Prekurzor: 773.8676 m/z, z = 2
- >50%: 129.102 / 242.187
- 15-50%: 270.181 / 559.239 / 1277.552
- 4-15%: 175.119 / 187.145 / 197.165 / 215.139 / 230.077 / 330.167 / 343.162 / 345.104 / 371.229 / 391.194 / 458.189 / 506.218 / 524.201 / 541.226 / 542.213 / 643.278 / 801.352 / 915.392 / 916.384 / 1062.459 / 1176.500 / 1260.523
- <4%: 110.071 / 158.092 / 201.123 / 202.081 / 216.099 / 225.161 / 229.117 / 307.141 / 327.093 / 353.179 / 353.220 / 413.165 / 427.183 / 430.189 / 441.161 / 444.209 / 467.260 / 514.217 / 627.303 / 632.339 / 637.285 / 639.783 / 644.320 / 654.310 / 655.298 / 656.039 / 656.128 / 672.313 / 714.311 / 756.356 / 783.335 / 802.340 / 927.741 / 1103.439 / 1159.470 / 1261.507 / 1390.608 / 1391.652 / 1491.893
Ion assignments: 110.071 Imm-H; 129.102 a1; 158.092 y1-NH3; 175.119 y1; 187.145 int. IT-CO; 202.081 int. NS; 215.139 int. IT; 216.099 int. TN; 242.187 a2; 270.181 b2; 353.220 b3-H2O; 371.229 b3; 391.194 y3; 467.260 b4-H2O; 506.218 y4; 632.339 b5; 643.278 y5; 714.311 y6; 783.335 y7-H2O; 801.352 y7; 915.392 y8; 1062.459 y9; 1159.470 y10-NH3; 1176.500 y10; 1260.523 y11-NH3; 1277.552 y11
Leading candidate: (+57.02)-VITNFNSAHDTDR 65%; alternatively something else 35%
Measured neutral mass: 1545.721 Da

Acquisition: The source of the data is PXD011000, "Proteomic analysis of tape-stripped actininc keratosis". Sampled organism(s): Homo sapiens. The study evaluates tape stripping of the stratum corneum as a non-invasive way to profile the skin proteome in actinic keratosis. Tape strips from lesional and normal skin of five patients were analysed by label-free LC-MS/MS, each in two technical replicate injections. Experimental condition: material: skin stratum corneum (tape strip); clinical group: actinic keratosis lesion. Proteins were digested with trypsin. Mass spectrometer: Q Exactive. Fragmentation method: HCD.